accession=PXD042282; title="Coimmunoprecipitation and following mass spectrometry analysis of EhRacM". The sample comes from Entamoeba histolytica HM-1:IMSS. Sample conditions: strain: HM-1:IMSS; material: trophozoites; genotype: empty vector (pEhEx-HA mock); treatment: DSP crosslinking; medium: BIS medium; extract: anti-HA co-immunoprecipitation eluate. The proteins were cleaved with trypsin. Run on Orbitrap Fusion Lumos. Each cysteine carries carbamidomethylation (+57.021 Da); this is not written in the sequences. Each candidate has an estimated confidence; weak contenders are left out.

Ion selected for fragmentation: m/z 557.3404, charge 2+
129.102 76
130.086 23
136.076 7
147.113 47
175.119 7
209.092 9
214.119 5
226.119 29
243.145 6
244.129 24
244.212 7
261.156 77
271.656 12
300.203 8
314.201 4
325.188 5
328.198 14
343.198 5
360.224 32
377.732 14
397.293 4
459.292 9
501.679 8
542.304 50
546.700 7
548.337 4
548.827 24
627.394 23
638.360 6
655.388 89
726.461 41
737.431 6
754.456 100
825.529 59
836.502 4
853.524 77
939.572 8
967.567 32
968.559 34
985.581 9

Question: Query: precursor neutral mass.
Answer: From (m/z − 1.00728) × 2 we get 1112.666 Da.

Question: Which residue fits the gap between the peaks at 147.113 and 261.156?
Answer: Observed 114.043, residue mass 114.043, matched to asparagine (N).

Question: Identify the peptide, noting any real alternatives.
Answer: RTVGQIVVNK - 0.99

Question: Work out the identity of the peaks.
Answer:
mz,ion
129.102,y1-H2O+
130.086,y1-NH3+
147.113,y1+
214.119,int(VN)
243.145,y2-H2O+
244.129,y2-NH3+
261.156,y2+
271.656,b5++
328.198,b6++
343.198,y3-NH3+
360.224,y3+
377.732,b7++
459.292,y4+
542.304,b5+
548.337,p-H2O++
548.827,p-NH3++
627.394,a6+
638.360,b6-NH3+
655.388,b6+
726.461,a7+
737.431,b7-NH3+
754.456,b7+
825.529,a8+
836.502,b8-NH3+
853.524,b8+
939.572,a9+
967.567,b9+

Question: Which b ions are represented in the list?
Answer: b5, b6, b7, b8 and b9.